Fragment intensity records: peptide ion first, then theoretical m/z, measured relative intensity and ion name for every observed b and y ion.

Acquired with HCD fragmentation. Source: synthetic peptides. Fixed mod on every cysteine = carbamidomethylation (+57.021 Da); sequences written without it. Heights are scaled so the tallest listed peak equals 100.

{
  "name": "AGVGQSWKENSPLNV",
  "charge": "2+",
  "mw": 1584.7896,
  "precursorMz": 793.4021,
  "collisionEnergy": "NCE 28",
  "peakList": [[1057.5061,100,"b10"],[285.1557,29,"b4"],[413.2143,29,"b5"],[529.2567,25,"b10^2+"],[228.1343,23,"b3"],[529.2980,23,"y5"],[943.4632,20,"b9"],[1173.5898,19,"y10"],[500.2463,14,"b6"],[900.4785,13,"y8"],[1086.5579,13,"y9"],[686.3256,11,"b7"],[814.4206,10,"b8"],[1358.6699,5,"y12"],[129.0659,4,"b2"],[643.3409,4,"y6"]]
}

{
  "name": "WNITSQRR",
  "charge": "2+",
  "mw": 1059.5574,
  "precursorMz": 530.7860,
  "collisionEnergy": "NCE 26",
  "peakList": [[301.1295,100,"b2"],[175.1190,84,"y1"],[886.4530,65,"b7"],[647.3583,48,"y5"],[437.7463,37,"y7^2+"],[380.7249,16,"y6^2+"],[546.3107,16,"y4"],[414.2136,14,"b3"],[760.4424,14,"y6"],[874.4854,14,"y7"]]
}

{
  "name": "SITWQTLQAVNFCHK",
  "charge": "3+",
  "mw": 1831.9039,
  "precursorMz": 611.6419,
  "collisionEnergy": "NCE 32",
  "peakList": [[201.1234,100,"b2"],[875.4193,98,"y7"],[705.3137,89,"y5"],[1217.6095,54,"y10"],[1003.4778,53,"y8"],[804.3821,49,"y6"],[816.9012,38,"y13^2+"],[1116.5619,38,"y9"],[673.3377,29,"y11^2+"],[147.1128,28,"y1"],[609.3084,28,"y10^2+"],[591.2708,27,"y4"],[444.2024,26,"y3"],[766.3774,26,"y12^2+"],[284.1717,23,"y2"],[302.1711,22,"b3"],[1345.6681,16,"y11"],[558.7845,11,"y9^2+"],[353.1605,5,"y5^2+"],[502.2426,4,"y8^2+"],[717.3566,4,"b6"]]
}

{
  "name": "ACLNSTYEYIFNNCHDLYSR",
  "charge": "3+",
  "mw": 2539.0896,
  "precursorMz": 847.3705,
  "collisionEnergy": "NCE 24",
  "peakList": [[232.0750,100,"b2"],[1098.4762,84,"y17^2+"],[1155.0182,82,"y18^2+"],[1041.4547,49,"y16^2+"],[997.9387,41,"y15^2+"],[947.4149,40,"y14^2+"],[865.8832,26,"y13^2+"],[345.1591,24,"b3"],[663.2882,18,"y10^2+"],[801.3619,16,"y12^2+"],[1325.5691,13,"y10"],[459.2020,12,"b4"],[719.8303,11,"y11^2+"],[589.7540,8,"y9^2+"],[1178.5007,8,"y9"],[546.2341,7,"b5"],[262.1510,6,"y2"],[425.2143,6,"y3"],[538.2984,6,"y4"],[1064.4578,6,"y8"],[1438.6532,4,"y11"],[653.3253,3,"y5"],[790.3842,3,"y6"],[939.3876,3,"b8"],[950.4149,3,"y7"],[175.1190,2,"y1"],[647.2817,2,"b6"],[1601.7166,2,"y12"],[532.7325,1,"y8^2+"]]
}

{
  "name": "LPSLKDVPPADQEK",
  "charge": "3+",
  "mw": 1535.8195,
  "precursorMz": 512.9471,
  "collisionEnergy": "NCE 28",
  "peakList": [[687.3308,100,"y6"],[392.6954,90,"y7^2+"],[712.3750,42,"y13^2+"],[784.3835,41,"y7"],[753.4505,29,"b7"],[663.8486,19,"y12^2+"],[425.7553,15,"b8^2+"],[590.2780,14,"y5"],[344.1690,8,"y6^2+"],[519.2409,7,"y4"],[211.1441,6,"b2"],[377.2289,6,"b7^2+"],[654.3821,6,"b6"],[563.7906,5,"y10^2+"],[998.4789,5,"y9"],[298.1761,4,"b3"],[404.2140,4,"y3"],[147.1128,3,"y1"],[474.2816,3,"b9^2+"],[620.3326,3,"y11^2+"],[539.3552,2,"b5"],[883.4520,2,"y8"]]
}

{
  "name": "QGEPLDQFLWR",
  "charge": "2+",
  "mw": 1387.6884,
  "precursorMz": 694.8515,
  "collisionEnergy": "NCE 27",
  "peakList": [[1074.5731,100,"y8"],[537.7902,73,"y8^2+"],[315.1299,38,"b3"],[864.4363,31,"y6"],[749.4093,22,"y5"],[361.1983,17,"y2"],[621.3508,14,"y4"],[186.0873,13,"b2"],[474.2823,10,"y3"],[977.5203,9,"y7"],[175.1190,8,"y1"],[1203.6157,6,"y9"],[1260.6372,6,"y10"],[602.3115,2,"y9^2+"],[640.2937,2,"b6"],[525.2667,1,"b5"]]
}

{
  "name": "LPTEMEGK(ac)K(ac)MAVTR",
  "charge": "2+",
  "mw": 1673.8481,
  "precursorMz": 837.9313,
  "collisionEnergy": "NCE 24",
  "peakList": [[781.3893,100,"y13^2+"],[974.5452,51,"y8"],[1103.5878,41,"y9"],[747.4182,28,"y6"],[1234.6283,28,"y10"],[276.1666,25,"y2"],[701.3174,22,"b6"],[446.2722,21,"y4"],[577.3126,19,"y5"],[1464.7185,19,"y12"],[375.2350,17,"y3"],[441.2344,15,"b4"],[1363.6708,15,"y11"],[572.2748,14,"b5"],[917.5237,12,"y7"],[732.8629,10,"y12^2+"],[928.4445,10,"b8"],[1098.5499,10,"b9"],[211.1441,9,"b2"],[1399.6960,9,"b12"],[1229.5905,8,"b10"],[175.1190,7,"y1"],[1300.6276,7,"b11"],[312.1918,6,"b3"],[617.8177,3,"y10^2+"],[758.3389,3,"b7"],[552.2975,2,"y9^2+"],[682.3391,2,"y11^2+"]]
}

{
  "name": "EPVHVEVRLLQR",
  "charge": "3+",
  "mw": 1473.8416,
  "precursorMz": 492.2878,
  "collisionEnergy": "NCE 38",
  "peakList": [[506.8167,100,"y8^2+"],[575.3462,96,"y9^2+"],[392.7612,75,"y6^2+"],[624.8804,45,"y10^2+"],[457.2825,42,"y7^2+"],[175.1190,25,"y1"],[529.3456,16,"y4"],[416.2616,11,"y3"],[303.1775,7,"y2"],[227.1026,3,"b2"],[343.2270,3,"y5^2+"],[784.5152,2,"y6"]]
}

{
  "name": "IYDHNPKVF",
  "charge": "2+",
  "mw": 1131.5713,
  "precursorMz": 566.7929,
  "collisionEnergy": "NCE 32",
  "peakList": [[643.2834,100,"b5"],[484.2534,61,"b8^2+"],[434.7192,55,"b7^2+"],[265.1547,47,"y2"],[166.0863,46,"y1"],[490.3024,44,"y4"],[856.4312,30,"y7"],[868.4312,30,"b7"],[510.2509,28,"y8^2+"],[529.2405,28,"b4"],[277.1547,19,"b2"],[740.3362,19,"b6"],[741.4042,18,"y6"],[1019.4945,18,"y8"],[428.7192,15,"y7^2+"],[604.3453,15,"y5"],[371.2057,11,"y6^2+"]]
}

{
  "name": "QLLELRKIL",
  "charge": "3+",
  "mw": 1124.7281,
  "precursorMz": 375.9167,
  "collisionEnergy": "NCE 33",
  "peakList": [[771.5087,100,"y6"],[642.4661,67,"y5"],[132.1019,55,"y1"],[442.8000,51,"y7^2+"],[386.2580,47,"y6^2+"],[529.3820,38,"y4"],[321.7367,34,"y5^2+"],[497.8240,29,"b8^2+"],[884.5928,16,"y7"],[441.2820,11,"b7^2+"],[245.1860,9,"y2"],[242.1499,4,"b2"],[265.1947,4,"y4^2+"],[373.2809,4,"y3"],[499.3420,3,"y8^2+"]]
}